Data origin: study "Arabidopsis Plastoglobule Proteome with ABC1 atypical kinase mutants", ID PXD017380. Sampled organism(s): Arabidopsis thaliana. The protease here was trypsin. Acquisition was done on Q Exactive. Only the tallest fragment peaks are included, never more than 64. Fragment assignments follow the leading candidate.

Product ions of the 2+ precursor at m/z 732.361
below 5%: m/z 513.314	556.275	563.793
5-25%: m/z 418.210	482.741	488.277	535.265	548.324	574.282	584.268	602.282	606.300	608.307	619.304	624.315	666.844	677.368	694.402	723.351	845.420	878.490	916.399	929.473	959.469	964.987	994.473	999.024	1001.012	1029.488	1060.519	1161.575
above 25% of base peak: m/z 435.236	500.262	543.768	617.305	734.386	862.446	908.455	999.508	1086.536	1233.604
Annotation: [(418.210, "y3-NH3"), (435.236, "y3"), (500.262, "y8^2+"), (535.265, "y9-NH3^2+"), (543.768, "y9^2+"), (548.324, "y4"), (574.282, "a5"), (584.268, "b5-H2O"), (602.282, "b5"), (608.307, "y10-H2O^2+"), (617.305, "y10^2+"), (666.844, "y11^2+"), (677.368, "y5"), (723.351, "precursor-H2O^2+"), (734.386, "y6"), (845.420, "y7-NH3"), (862.446, "y7"), (916.399, "b8"), (999.508, "y8"), (1029.488, "b9"), (1086.536, "y9"), (1233.604, "y10")]
Top candidate: MVFSHQGEIPYR (confident, 99%)
Elemental formula: C66H98N18O18S
Explained intensity: 79%
Neutral mass: 1462.707 Da
Order not shown by the fragments: P10-R12